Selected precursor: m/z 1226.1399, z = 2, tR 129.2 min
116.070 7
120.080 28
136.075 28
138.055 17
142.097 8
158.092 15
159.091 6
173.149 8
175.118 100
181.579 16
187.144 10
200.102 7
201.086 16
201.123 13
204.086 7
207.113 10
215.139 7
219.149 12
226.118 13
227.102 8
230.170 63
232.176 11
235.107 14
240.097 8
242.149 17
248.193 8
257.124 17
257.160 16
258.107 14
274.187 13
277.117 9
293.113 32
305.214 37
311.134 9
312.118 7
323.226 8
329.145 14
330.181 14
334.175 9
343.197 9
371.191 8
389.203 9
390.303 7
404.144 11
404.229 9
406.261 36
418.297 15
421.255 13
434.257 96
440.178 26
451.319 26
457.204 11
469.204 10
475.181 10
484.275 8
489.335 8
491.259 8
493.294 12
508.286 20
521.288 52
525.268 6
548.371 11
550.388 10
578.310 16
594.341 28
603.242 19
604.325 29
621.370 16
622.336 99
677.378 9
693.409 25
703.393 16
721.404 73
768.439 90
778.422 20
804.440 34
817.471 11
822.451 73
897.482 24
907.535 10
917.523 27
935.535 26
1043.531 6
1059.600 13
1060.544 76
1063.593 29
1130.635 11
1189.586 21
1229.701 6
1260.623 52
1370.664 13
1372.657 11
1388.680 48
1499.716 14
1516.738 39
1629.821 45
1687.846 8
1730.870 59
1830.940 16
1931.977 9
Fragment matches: imm F at 120.080, imm Y at 136.075, y1-NH3 at 158.092, y1 at 175.118, internal TL-CO at 187.144, internal QA at 200.102, internal AE at 201.086, internal TV at 201.123, internal SF-CO at 207.113, internal TL at 215.139, internal SF at 235.107, internal LQ at 242.149, internal QQ at 257.124, y2-NH3 at 257.160, y2 at 274.187, internal EF at 277.117, internal EY at 293.113, tag ion at 305.214, internal QAE-H2O at 311.134, internal QAE at 329.145, internal SFV at 334.175, internal TLQ at 343.197, internal STVT at 389.203, y3-NH3 at 404.229, a1 at 406.261, y3 at 421.255, b1 at 434.257, internal YEF at 440.178, internal QQAE at 457.204, y4-NH3 at 491.259, a2 at 493.294, y4 at 508.286, b2 at 521.288, a3 at 594.341, b3-H2O at 604.325, y5 at 621.370, b3 at 622.336, a4 at 693.409, b4-H2O at 703.393, b4 at 721.404, y6 at 768.439, b5-H2O at 804.440, b5 at 822.451, y7 at 897.482, a6 at 907.535, b6-H2O at 917.523, b6 at 935.535, y8 at 1060.544, b7 at 1063.593, y9 at 1189.586, y10 at 1260.623, y11-H2O at 1370.664, y11 at 1388.680, y12-NH3 at 1499.716, y12 at 1516.738, y13 at 1629.821, y14 at 1730.870
Rank 1: (tmtpro)-ESTVTLQQAEYEFLSFVR (99%)
Theoretical neutral mass: 2450.2654 Da
Precursor mass error: -0.1 ppm
Explained intensity: 76%
Bonds covered: 17 of 17
From protein: Oligoribonuclease, mitochondrial (Rexo2, Q9D8S4)
Position in protein: 112-129
Measured neutral mass: 2450.265 Da
Order not shown by the fragments: none

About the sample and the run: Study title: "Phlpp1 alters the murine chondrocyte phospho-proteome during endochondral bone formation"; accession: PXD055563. Organism: Mus musculus. Conditions of this sample: material: chondrocytes; extract: total protein (unenriched); fraction: 02. Proteins were cut into peptides with trypsin. Instrument | Orbitrap Fusion Lumos.